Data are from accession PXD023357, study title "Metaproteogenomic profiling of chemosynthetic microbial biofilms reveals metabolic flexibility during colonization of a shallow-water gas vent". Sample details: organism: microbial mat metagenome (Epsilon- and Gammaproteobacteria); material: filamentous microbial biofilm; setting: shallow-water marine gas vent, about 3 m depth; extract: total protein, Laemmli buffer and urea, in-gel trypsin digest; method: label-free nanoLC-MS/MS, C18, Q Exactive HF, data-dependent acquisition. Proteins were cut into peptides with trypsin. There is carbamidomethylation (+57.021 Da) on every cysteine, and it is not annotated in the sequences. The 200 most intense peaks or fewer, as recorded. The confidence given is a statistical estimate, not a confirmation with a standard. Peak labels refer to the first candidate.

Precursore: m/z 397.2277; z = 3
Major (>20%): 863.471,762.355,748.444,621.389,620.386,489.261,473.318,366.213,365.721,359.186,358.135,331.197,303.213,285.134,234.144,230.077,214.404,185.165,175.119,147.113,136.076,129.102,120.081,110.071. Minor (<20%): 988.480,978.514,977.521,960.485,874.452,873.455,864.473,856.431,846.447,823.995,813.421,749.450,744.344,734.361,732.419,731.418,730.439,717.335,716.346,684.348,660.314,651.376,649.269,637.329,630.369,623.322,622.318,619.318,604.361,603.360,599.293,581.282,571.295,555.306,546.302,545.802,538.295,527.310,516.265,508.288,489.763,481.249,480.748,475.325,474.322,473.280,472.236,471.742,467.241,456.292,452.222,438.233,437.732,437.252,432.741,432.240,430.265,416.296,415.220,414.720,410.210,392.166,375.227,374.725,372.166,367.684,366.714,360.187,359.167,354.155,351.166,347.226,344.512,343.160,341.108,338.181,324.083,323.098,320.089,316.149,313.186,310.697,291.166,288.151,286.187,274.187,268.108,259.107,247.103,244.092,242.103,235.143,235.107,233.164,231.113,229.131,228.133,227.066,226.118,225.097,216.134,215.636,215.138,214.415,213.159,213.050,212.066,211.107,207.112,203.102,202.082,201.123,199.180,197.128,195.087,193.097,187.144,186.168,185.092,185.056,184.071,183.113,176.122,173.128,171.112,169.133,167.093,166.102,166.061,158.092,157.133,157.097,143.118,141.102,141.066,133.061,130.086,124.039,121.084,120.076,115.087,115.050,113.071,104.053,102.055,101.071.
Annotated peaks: -
Likeliest peptide: no confident match
Measured neutral mass: 1188.661 Da